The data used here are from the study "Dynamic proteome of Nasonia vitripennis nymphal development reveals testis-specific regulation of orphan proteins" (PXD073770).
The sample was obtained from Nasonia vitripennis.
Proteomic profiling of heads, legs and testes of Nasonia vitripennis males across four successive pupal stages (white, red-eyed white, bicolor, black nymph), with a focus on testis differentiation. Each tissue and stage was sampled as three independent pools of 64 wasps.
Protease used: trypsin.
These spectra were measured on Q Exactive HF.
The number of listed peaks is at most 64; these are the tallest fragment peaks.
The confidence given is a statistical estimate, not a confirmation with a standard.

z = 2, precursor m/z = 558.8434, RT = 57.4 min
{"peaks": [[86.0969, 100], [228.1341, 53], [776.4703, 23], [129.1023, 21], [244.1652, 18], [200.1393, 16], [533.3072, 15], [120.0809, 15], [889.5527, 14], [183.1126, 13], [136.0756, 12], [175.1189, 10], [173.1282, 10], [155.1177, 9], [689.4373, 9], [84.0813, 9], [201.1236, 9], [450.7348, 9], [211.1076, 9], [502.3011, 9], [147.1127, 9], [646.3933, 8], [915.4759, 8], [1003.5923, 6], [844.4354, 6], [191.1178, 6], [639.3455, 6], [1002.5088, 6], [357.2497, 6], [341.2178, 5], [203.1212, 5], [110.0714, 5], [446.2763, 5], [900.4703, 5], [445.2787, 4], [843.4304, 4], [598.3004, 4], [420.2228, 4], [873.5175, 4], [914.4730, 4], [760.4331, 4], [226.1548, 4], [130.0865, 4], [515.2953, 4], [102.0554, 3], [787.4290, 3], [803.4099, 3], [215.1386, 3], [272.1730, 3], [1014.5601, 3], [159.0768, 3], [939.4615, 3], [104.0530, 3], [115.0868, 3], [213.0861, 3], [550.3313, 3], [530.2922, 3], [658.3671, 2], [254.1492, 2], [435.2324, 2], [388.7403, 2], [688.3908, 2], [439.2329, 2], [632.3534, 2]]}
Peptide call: INLSGFKLPK (near certain, 99%)
PTMs: none; Chemical formula: C53H89N13O13; Bond coverage: 7 of 9; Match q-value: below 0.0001; From protein: Large ribosomal subunit protein eL6 (A0A7M7QWL5); Taxon: Nasonia vitripennis; Order not fixed by the main ion series: G5-K7
Fragment ions:
| m/z | ion |
|---|---|
| 84.0813 | imm. K-NH3 |
| 86.0969 | imm. L/I |
| 120.0809 | imm. F |
| 129.1023 | y1-H2O |
| 130.0865 | y1-NH3 |
| 147.1127 | y1 |
| 200.1393 | a2 |
| 211.1076 | b2-NH3 |
| 226.1548 | y2-H2O |
| 228.1341 | b2 |
| 244.1652 | y2 |
| 341.2178 | b3 |
| 357.2497 | y3 |
| 388.7403 | y7^2+ |
| 420.2228 | internal SGFK |
| 445.2787 | y8^2+ |
| 446.2763 | internal GFKL |
| 502.3011 | y9^2+ |
| 550.3313 | prec-NH3^2+ |
| 689.4373 | y6 |
| 760.4331 | b7 |
| 776.4703 | y7 |
| 873.5175 | b8 |
| 889.5527 | y8 |
| 1003.5923 | y9 |
Another precursor seems to contribute: LSAGFSIYTR, 2+, precursor 557.80. Ions: y1 175.1189, b2 201.1236, y3 439.2329, y5 639.3455, y7 843.4304, y8 914.4730